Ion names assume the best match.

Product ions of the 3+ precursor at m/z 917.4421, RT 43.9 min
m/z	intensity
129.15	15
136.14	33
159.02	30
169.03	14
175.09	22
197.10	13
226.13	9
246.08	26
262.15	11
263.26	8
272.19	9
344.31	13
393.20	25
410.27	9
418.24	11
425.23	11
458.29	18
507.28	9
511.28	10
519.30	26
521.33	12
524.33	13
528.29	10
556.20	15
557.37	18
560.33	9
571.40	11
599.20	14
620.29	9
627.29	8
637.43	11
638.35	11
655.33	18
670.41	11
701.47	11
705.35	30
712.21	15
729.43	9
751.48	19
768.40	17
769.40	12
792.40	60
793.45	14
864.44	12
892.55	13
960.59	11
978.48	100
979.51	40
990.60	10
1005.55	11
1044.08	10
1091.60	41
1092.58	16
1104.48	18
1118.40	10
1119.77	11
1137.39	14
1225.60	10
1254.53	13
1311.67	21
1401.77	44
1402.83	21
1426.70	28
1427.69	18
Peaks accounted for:
978.48,y7+
792.40,y6+
1091.60,y8+
979.51,y7+ isotope
136.14,imm. Y
705.35,y5+
159.02,imm. W
1426.70,y11+
246.08,b2+
519.30,y4+
393.20,b3+
175.09,y1+
1311.67,y10+
751.48,b6-NH3+
1427.69,y11+ isotope
655.33,b5+
768.40,b6+
1092.58,y8+ isotope
556.20,b4+
793.45,y6+ isotope
1254.53,y9+
638.35,b5-NH3+
418.24,y3+
528.29,a4+
1225.60,b10+
272.19,y2-H2O+
627.29,a5+
Best candidate: MNFYVLPVFNVDGYIWSWTQDR
ID confidence: 0.99
Modifications: none; Precursor mass error: +1.7 ppm; Backbone bonds with an ion: 16 of 21; Source protein: Mast cell carboxypeptidase A (Cpa3, P15089); Protein positions: 210-231; Organism: Mus musculus; Observed mass: 2749.304 Da

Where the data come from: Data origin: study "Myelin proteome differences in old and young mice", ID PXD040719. Sample: Mus musculus. Conditions of this sample: strain: C57BL/6J; material: sciatic nerve myelin fraction (pooled nerves); extract: myelin isolated by sucrose gradient ultracentrifugation. The peptides come from proteins digested with trypsin. Which instrument and fragmentation? Orbitrap Fusion Lumos and HCD. MS2 resolution: low (0.5 m/z tolerance).